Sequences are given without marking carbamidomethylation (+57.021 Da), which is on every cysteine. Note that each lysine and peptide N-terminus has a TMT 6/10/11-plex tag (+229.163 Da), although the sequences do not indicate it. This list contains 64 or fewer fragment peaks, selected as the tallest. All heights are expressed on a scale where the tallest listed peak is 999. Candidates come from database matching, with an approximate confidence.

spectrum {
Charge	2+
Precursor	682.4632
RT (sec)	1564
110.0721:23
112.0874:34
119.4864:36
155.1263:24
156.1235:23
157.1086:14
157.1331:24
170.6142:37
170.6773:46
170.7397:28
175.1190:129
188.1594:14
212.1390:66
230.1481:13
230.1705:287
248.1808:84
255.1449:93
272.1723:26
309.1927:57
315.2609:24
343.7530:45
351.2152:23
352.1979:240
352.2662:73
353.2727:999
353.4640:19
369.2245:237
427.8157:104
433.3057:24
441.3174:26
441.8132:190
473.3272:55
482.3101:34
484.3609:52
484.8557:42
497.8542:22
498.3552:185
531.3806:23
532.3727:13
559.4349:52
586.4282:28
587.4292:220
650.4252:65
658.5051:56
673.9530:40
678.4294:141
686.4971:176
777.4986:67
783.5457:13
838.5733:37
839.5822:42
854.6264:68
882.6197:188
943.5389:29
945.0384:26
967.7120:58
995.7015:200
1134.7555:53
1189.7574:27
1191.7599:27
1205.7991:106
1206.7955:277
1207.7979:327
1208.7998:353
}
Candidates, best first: {"KVPVIPPR": "confident, 99%"}
Elemental formula: C59[13C]8H116N14[15N]2O13; Calculated mass: 1362.9117 Da; Matched intensity: 45%; Bond coverage: 7 of 7; Taxon: Homo sapiens; Measured neutral mass: 1362.912 Da; Residues the ladder does not order: none
What each peak is:
- 112.09: Imm-R-NH3
- 157.11: y1-H2O
- 175.12: y1
- 230.17: cleaved tag
- 255.14: y2-NH3
- 272.17: y2
- 351.22: y3-H2O
- 352.20: y3-NH3
- 369.22: y3
- 441.81: b4^2
- 482.31: y4
- 498.36: b5^2
- 559.43: a1
- 587.43: b1
- 658.51: a2
- 673.95: p-NH3^2
- 678.43: y6
- 686.50: b2
- 777.50: y7
- 783.55: b3
- 854.63: a4
- 882.62: b4
- 967.71: a5
- 995.70: b5

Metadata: The sample was obtained from Homo sapiens. Experimental condition: run type: fraction series; material: synovial tissue; mixed groups: rheumatoid arthritis pools and osteoarthritis pools; extract: high pH reversed-phase peptide fraction. The protease used was trypsin. Fragment spectra were generated by HCD and measured on Q Exactive.